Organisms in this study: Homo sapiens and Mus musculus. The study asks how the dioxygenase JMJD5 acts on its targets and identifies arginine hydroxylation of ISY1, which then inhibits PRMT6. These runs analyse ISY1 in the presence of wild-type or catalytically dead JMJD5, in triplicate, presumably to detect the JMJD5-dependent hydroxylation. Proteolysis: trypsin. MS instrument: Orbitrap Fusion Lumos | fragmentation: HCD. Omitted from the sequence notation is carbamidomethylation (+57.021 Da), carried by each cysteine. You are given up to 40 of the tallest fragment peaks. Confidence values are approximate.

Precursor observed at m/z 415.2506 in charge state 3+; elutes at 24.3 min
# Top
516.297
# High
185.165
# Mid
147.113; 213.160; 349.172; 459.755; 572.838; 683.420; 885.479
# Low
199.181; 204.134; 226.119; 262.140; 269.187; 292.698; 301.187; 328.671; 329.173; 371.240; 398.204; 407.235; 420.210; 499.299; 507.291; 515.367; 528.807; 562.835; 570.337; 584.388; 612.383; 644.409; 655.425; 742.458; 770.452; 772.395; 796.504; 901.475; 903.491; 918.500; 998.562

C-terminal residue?
K (lysine).

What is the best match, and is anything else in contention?
  VIITRQIASDK (confidence 0.99)

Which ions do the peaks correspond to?
  147.113 y1
  185.165 a2
  213.160 b2
  262.140 y2
  349.172 y3
  371.240 ITR internal
  420.210 y4
  459.755 y8^2+
  499.299 ITRQ internal
  507.291 y9-18^2+
  516.297 y9^2+
  572.838 y10^2+
  901.475 y8-17
  918.500 y8

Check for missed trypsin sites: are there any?
The enzyme failed to cut after R5, giving a count of 1.

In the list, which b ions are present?
b2.

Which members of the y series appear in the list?
y1, y2, y3, y4, y8, y9 and y10.